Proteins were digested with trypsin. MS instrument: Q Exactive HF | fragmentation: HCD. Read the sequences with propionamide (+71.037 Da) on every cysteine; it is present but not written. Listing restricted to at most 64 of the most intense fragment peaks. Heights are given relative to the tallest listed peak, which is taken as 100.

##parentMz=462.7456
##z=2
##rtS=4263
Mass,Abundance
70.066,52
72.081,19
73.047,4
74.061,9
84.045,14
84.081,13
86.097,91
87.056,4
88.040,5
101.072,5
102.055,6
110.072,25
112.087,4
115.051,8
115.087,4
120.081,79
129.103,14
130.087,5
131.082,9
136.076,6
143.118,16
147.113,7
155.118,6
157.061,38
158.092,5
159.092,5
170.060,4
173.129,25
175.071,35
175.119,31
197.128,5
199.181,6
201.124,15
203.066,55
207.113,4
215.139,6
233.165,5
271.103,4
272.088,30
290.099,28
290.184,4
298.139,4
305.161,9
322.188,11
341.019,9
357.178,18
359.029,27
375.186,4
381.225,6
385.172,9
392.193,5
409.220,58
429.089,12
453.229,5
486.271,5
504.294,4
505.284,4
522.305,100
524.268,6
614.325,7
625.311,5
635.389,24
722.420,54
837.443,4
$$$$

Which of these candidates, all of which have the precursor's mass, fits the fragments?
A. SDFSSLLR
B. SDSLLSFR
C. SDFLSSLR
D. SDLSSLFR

The answer is SDSLLSFR, option B.

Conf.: confident
Fragment assignments: 522.305: y4, 86.097: Imm-L/I, 120.081: Imm-F, 409.220: y3, 203.066: b2, 722.420: y6, 175.071: a2, 175.119: y1, 272.088: b3-H2O, 290.099: b3, 173.129: int. SL-CO, 635.389: y5, 201.124: int. SL, 322.188: y2, 385.172: b4-H2O, 305.161: y2-NH3, 158.092: y1-NH3, 392.193: y3-NH3, 88.040: Imm-D, 837.443: y7, 504.294: y4-H2O, 112.087: Imm-R-NH3